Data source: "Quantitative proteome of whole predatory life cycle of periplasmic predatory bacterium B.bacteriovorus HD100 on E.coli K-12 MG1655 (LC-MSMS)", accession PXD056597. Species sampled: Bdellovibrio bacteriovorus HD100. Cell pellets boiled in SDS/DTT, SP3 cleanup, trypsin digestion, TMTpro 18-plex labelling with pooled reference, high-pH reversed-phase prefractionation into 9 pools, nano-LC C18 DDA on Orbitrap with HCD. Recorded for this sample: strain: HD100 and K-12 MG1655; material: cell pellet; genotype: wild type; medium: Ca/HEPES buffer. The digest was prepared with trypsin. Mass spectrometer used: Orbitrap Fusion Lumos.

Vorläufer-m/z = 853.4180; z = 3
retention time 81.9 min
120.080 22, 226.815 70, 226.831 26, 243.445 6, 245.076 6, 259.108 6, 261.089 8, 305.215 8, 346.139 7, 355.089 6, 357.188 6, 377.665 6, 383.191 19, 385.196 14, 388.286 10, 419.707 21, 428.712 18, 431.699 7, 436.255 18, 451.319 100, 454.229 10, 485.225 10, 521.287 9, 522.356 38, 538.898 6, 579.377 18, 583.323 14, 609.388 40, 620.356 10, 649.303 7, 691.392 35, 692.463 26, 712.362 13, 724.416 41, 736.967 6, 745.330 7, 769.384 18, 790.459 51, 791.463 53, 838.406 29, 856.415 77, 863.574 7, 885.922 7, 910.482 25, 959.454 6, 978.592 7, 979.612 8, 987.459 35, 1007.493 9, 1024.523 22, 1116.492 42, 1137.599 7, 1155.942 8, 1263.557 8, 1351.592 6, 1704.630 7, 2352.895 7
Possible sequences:
- (tmtpro)-MFEGSMEFSALNGEDSAK(tmtpro) (very strong)
Explained intensity: 52%
Protein: FecR protein domain-containing protein (Bd1740, Q6MM97)
Residues: 139-156
Protein's organism: Bdellovibrio bacteriovorus
What each peak is:
120.08,imm F
245.08,internal-ED
261.09,internal-ME
305.22,whole tag
436.26,b(1)
451.32,y(1)
522.36,y(2)
583.32,b(2)
609.39,y(3)
712.36,b(3)
724.42,y(4)
769.38,b(4)
838.41,b(5)-H2O
856.42,b(5)
910.48,y(6)
987.46,b(6)
1007.49,y(7)-NH3
1024.52,y(7)
1116.49,b(7)
1137.60,y(8)
1263.56,b(8)
Probably co-isolated: (tmtpro)-SEVAVPGIDASTFDGIIQK(tmtpro), 3+, precursor 852.48. Ions: b(2) 521.29, y(2) 579.38, b(3) 620.36, b(4) 691.39, y(3) 692.46, b(5) 790.46